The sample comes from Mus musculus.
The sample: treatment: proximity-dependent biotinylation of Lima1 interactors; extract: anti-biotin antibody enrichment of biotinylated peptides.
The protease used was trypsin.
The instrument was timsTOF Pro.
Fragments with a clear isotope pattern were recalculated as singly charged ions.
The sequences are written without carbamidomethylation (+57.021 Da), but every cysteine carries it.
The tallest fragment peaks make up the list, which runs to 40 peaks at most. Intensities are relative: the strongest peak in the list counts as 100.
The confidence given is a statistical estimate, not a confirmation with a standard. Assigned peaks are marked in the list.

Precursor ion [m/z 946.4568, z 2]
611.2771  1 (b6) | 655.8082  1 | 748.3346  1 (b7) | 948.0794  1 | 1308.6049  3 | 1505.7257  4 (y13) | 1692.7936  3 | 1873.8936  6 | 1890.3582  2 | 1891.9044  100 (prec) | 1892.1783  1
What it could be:
1. VTADHSHVFTFGGYTPR, probability 60%
2. other, probability 40%
Observed mass: 1890.899 Da